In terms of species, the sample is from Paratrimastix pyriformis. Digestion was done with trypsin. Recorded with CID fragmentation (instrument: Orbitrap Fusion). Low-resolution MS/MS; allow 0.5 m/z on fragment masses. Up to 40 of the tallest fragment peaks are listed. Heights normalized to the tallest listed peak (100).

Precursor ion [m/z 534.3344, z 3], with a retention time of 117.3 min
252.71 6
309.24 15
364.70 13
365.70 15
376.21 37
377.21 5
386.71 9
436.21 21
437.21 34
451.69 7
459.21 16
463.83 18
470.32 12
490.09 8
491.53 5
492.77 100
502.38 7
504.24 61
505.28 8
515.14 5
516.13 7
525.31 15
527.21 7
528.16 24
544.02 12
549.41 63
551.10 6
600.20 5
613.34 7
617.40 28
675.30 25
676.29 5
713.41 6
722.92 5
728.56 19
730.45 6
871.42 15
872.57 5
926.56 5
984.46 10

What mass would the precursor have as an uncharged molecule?
With 1.00728 as the proton mass, (m/z − 1.00728) × 3 = 1599.981 Da.

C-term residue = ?
Lysine, symbol K.

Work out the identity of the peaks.
y2^2+: 252.71
y3^2+: 309.24
y4^2+: 365.70
y1: 376.21
y1 isotope: 377.21
b5^2+: 386.71
b6^2+: 436.21
y6^2+: 463.83
b7^2+: 492.77
y2: 504.24
y2 isotope: 505.28
b3-17: 527.21
b8^2+: 549.41
b9^2+: 613.34
y3: 617.40
b4: 675.30
b4 isotope: 676.29
y4-17: 713.41
y4: 730.45
b6: 871.42
b6 isotope: 872.57
y6: 926.56
b7: 984.46

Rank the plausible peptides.
(tmt)-SNIMPVLLQK(tmt)
Confidence: firm, 99%

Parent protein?
VWFA domain-containing protein (PAPYR_1352, A0ABQ8UXQ8), residues 873 to 882.

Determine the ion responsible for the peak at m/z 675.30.
It is b4 at m/z 675.30: the first 4 residues (SNIM), charge 1+.